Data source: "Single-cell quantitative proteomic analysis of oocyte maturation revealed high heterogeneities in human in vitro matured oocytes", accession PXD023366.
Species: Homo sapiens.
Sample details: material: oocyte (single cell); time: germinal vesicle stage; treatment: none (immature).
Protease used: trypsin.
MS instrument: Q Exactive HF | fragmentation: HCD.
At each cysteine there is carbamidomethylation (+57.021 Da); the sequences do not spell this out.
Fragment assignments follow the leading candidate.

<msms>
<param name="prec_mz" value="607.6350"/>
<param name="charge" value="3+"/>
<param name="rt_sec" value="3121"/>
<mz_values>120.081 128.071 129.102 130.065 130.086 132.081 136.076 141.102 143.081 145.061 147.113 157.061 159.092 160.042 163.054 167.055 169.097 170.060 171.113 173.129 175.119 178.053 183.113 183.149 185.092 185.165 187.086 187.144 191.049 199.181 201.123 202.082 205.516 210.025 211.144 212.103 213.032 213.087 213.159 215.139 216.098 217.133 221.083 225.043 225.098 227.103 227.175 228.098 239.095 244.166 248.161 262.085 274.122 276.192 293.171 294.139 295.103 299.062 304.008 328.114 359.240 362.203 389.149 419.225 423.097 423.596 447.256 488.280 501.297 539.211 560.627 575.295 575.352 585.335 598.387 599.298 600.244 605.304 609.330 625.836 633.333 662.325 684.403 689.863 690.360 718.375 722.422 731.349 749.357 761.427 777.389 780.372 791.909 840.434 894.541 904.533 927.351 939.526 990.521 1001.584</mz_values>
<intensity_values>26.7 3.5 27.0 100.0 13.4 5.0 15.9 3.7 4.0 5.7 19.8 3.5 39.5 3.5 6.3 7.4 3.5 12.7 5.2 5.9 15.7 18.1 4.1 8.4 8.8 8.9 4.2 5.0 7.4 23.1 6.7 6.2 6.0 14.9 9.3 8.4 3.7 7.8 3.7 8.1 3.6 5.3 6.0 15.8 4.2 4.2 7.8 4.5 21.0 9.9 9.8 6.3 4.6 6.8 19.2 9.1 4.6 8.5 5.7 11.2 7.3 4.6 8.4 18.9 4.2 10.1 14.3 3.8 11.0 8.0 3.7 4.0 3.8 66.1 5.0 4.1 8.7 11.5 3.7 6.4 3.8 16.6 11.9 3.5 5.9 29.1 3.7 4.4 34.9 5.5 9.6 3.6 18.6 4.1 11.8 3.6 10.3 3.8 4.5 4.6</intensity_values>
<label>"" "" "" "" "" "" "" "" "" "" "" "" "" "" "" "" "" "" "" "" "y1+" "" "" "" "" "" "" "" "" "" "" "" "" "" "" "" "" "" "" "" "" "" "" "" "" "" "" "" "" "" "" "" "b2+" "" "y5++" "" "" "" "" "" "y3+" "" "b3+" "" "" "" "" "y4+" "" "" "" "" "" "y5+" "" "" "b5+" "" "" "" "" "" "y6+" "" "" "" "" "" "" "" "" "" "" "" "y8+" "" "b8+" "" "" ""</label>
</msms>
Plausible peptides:
* LCDPNPDDPLVPEIAR (prob. 99%)
Mods: only the fixed ones
Calculated mass: 1819.8774 Da